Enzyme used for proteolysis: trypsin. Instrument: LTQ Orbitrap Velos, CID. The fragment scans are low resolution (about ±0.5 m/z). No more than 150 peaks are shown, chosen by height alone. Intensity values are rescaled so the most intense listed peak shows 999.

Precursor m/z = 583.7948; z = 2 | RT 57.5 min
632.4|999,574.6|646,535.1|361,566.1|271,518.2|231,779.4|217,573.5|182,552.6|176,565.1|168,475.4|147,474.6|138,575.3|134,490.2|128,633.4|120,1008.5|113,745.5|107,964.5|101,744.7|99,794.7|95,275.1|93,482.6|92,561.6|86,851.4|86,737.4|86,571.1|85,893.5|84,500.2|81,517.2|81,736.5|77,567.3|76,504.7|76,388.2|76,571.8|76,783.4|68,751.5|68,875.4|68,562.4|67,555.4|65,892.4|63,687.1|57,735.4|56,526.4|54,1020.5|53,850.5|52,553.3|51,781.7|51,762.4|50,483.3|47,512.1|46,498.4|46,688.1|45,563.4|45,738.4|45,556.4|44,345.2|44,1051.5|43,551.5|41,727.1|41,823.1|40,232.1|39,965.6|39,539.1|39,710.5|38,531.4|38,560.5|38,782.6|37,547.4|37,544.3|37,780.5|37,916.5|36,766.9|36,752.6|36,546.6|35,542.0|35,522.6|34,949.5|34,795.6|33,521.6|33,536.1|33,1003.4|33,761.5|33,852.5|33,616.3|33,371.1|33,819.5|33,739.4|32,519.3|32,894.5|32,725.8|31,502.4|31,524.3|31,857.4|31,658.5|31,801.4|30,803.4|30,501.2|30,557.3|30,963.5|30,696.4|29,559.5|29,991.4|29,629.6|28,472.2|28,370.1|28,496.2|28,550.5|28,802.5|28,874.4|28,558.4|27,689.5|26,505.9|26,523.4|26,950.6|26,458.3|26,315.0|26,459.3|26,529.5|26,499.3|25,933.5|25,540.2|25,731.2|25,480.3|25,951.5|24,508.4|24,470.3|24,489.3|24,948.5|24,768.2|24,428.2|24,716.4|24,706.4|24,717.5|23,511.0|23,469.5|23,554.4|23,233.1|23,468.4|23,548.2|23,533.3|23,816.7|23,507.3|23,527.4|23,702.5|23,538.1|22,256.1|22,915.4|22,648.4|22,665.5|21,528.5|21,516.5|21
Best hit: GTDNFPFLGAK
How sure: high, 99%
Modified residues: none | Elemental formula: C54H79N13O16 | Error: -1.5 ppm
Peak labels:
- 275.1: y3
- 632.4: y6
- 893.5: y8
- 1008.5: y9
- 892.4: b8
- 949.5: b9
- 1020.5: b10
- 256.1: b3-H2O
- 517.2: b5-H2O
- 518.2: b5-NH3 or y5-NH3
- 535.1: y5 or b5
- 779.4: y7 or b7
- 574.6: prec-H2O 2+
- 633.4: y6 M+1
- 894.5: y8 M+1
- 950.6: b9 M+1